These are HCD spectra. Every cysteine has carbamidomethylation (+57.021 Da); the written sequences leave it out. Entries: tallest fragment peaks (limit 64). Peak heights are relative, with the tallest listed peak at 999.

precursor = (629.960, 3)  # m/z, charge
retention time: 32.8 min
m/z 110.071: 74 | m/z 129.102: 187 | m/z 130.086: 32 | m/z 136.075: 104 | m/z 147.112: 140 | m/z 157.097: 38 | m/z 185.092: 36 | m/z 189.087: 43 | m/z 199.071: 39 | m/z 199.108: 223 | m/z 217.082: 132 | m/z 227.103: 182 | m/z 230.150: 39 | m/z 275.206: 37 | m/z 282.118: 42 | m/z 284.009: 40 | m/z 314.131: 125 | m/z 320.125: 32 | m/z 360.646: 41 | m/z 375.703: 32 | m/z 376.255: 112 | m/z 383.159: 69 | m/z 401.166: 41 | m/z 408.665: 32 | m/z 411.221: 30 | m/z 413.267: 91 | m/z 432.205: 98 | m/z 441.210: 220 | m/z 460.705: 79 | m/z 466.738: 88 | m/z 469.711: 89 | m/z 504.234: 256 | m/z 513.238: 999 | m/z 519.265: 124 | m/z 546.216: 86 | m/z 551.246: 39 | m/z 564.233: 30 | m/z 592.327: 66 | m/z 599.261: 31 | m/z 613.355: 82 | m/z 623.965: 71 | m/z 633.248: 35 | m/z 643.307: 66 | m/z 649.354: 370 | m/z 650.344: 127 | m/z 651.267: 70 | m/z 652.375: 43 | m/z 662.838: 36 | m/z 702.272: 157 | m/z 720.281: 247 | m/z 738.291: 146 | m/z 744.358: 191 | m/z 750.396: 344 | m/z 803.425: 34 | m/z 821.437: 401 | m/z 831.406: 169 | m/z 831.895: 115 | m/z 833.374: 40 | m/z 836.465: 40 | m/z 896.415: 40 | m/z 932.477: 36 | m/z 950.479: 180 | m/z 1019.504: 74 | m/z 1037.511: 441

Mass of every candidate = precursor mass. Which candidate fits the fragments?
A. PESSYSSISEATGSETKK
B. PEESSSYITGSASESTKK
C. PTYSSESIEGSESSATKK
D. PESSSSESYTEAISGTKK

Answer A: PESSYSSISEATGSETKK.

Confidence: 90%
Annotation: [(147.112, "y1"), (275.206, "y2"), (376.255, "y3"), (592.327, "y5"), (649.354, "y6"), (750.396, "y7"), (375.703, "y7++"), (821.437, "y8"), (411.221, "y8++"), (950.479, "y9"), (1037.511, "y10"), (519.265, "y10++"), (662.838, "y13++"), (744.358, "y14++"), (831.406, "y16++"), (227.103, "b2"), (314.131, "b3"), (401.166, "b4"), (564.233, "b5"), (651.267, "b6"), (738.291, "b7"), (129.102, "y1-H2O"), (130.086, "y1-NH3"), (803.425, "y8-H2O"), (932.477, "y9-H2O"), (466.738, "y9-H2O++"), (1019.504, "y10-H2O"), (383.159, "b4-H2O"), (546.216, "b5-H2O"), (633.248, "b6-H2O"), (720.281, "b7-H2O"), (833.374, "b8-H2O"), (199.108, "a2"), (623.965, "parent-H2O+++"), (189.087, "int(ES-CO)"), (199.071, "int(ES-H2O)"), (217.082, "int(ES)"), (230.150, "int(TK)"), (136.075, "imm. Y")]